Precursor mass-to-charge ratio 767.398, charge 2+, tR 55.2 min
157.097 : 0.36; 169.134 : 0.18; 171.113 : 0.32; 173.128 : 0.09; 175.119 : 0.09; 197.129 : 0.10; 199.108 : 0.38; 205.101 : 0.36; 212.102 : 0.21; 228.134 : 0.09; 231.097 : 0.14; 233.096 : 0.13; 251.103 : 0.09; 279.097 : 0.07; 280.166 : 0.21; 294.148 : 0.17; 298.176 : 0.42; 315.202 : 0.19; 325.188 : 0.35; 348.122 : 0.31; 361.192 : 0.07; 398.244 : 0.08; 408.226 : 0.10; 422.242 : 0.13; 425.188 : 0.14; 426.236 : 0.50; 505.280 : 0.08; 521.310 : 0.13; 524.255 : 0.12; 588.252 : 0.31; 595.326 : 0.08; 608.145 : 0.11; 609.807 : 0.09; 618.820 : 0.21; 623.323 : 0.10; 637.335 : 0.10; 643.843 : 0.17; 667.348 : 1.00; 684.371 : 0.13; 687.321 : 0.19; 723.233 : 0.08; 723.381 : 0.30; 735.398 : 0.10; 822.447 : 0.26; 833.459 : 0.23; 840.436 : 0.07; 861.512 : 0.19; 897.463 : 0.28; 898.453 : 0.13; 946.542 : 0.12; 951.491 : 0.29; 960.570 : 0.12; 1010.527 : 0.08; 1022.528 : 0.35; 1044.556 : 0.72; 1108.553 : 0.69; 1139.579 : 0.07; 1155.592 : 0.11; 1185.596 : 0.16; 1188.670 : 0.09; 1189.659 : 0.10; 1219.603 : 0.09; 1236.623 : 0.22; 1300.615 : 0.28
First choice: TPVQPNPIVYMM[+15.9949]K - 95%
Mods: oxidation on M12
Molecular formula: C69H112N16O19S2
Share of listed intensity explained: 48%
Bond coverage: 8 of 12
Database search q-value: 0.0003
Protein match: NADH dehydrogenase [ubiquinone] 1 beta subcomplex subunit 10 (NDUFB10, O96000)
Residues the ladder does not order: T1-P2, P5-N6, P7-I8, M12-K13
Explained peaks:
ion	m/z
a2	171.113
b2	199.108
b3-H2O	280.166
y2	294.148
b3	298.176
internal PVQ	325.188
y3-CH4SO	361.192
b4-H2O	408.226
internal PVQP	422.242
y3	425.188
b4	426.236
b5-H2O	505.280
internal PNPIV	521.310
y4-CH4SO	524.255
y4	588.252
y5-CH4SO	623.323
b6	637.335
internal PNPIVY	684.371
y5	687.321
precursor-CH4SO^2	735.398
y7-CH4SO	833.459
y7	897.463
b9	946.542
y9-CH4SO	1044.556
y9	1108.553
y10	1236.623
Probable second peptide in the scan: TMDYAEVSNTFVR/2 at m/z 766.86, with y1 175.119, b2 233.096, b3 348.122, y6 723.381, y7 822.447, y8 951.491, y9 1022.528, y10 1185.596, y11 1300.615

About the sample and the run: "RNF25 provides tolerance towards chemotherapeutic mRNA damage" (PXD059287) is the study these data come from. The sample analysed here came from Homo sapiens. Recorded for this sample: strain: HAP1; material: cells; dose: 5 µM; time: 4 hours; extract: diGly (ubiquitin remnant) peptide enrichment. The enzyme used for digestion was trypsin. Instrument = Q Exactive Plus; fragmentation = HCD.